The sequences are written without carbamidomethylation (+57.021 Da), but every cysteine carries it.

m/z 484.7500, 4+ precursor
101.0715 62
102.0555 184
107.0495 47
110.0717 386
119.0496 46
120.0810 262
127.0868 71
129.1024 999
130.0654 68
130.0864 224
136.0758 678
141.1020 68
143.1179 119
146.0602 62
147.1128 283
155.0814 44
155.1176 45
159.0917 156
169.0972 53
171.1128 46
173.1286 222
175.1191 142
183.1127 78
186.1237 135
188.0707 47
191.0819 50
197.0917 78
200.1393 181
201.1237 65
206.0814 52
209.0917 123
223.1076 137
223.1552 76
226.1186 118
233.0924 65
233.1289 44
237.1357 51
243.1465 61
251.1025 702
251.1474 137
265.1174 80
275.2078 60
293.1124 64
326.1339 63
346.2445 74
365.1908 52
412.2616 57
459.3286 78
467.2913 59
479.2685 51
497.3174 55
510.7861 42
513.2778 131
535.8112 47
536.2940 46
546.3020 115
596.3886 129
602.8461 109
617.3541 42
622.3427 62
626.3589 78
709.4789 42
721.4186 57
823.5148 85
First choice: DYN[+0.9840]KYEEGINIHLAKK, probability 98%
Modifications: deamidation on N3
Molecular formula: C87H134N22O28
Monoisotopic mass: 1934.9738 Da
Explained intensity: 52%
Bonds covered: 9 of 15
Precursor neutral mass: 1934.971 Da
What each peak is:
| m/z | ion |
|---|---|
| 102.0555 | imm(E) |
| 110.0717 | imm(H) |
| 129.1024 | y1-H2O |
| 130.0864 | y1-NH3 |
| 136.0758 | imm(Y) |
| 147.1128 | y1 |
| 251.1025 | a2 |
| 275.2078 | y2 |
| 346.2445 | y3 |
| 365.1908 | NIH internal |
| 412.2616 | y7 2+ |
| 459.3286 | y4 |
| 497.3174 | y9 2+ |
| 596.3886 | y5 |
| 617.3541 | y11-H2O 2+ |
| 626.3589 | y11 2+ |
| 709.4789 | y6 |
| 823.5148 | y7 |

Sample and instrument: The sample was prepared from Homo sapiens. The sample: material: peripheral blood mononuclear cells; treatment: inflammatory stimulation; extract: nuclear proteins; method: Q Exactive LC-MS/MS. Protease for the digest: trypsin. For these spectra the fragmentation method was HCD.